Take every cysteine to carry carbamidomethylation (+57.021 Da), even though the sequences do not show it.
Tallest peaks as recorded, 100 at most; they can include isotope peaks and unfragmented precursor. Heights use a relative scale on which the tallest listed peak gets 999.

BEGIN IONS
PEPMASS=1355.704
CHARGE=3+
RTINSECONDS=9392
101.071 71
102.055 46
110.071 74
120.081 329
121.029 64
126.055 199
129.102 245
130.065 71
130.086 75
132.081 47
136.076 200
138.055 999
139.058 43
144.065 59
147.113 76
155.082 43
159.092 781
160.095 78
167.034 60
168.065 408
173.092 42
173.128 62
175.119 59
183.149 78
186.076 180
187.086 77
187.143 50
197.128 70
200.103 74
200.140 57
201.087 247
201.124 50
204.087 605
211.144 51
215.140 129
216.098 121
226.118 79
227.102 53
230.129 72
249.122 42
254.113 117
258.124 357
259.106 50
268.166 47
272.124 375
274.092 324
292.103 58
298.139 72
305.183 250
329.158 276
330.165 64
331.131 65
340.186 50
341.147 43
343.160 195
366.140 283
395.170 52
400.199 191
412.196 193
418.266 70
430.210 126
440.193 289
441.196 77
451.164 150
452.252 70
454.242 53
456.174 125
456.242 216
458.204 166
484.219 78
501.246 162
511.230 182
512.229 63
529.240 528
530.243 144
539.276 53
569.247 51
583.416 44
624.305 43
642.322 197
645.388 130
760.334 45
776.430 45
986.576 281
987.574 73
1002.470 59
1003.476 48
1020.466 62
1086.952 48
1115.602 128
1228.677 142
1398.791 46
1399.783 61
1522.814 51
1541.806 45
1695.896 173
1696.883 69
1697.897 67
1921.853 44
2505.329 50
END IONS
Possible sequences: {"EAAWAITNYTSGGTVEQIVYLVHCGIIEPLMNLLSAK selected as M+3": "90%"}
Calculated mass: 4061.0642 Da; Share of listed intensity explained: 50%; Bond coverage: 16 of 36; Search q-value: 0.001; Source protein: Importin subunit alpha-1 (Kpna2, P52293); Location: 396-432; Species: Mus musculus
Ions assigned: 101.071: immonium Q, 102.055: a1+, 110.071: immonium H, 129.102: y1-H2O+, 130.086: y1-NH3+, 136.076: immonium Y, 147.113: y1+, 159.092: immonium W, 160.095: immonium W 13C, 173.092: a2+, 200.140: y2-H2O+, 201.087: b2+, 201.124: y2-NH3+, 216.098: int. GGT, 254.113: b3-H2O+, 272.124: b3+, 305.183: y3+, 329.158: int. AAW, 330.165: int. TVE, 340.186: int. IEP, 400.199: int. AAWA, 418.266: y4+, 430.210: a4+, 440.193: b4-H2O+, 441.196: b4-H2O+ 13C, 458.204: b4+, 501.246: a5+, 511.230: b5-H2O+, 512.229: b5-H2O+ 13C, 529.240: b5+, 530.243: b5+ 13C, 624.305: b6-H2O+, 642.322: b6+, 645.388: y6+, 776.430: y7+, 986.576: y9+, 987.574: y9+ 13C, 1002.470: b9-H2O+, 1003.476: b9-H2O+ 13C, 1020.466: b9+, 1115.602: y10+, 1228.677: y11+, 1398.791: y13+, 1399.783: y13+ 13C, 1541.806: y14-NH3+, 1695.896: y15+

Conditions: The study covers Homo sapiens and Mus musculus. Sample conditions: strain: Pan02 (pancreatic cancer cell line); material: exosomes from cell culture supernatant; extract: sequential ultracentrifugation, tryptic digest. Digest: trypsin. Note that fragmentation was by HCD.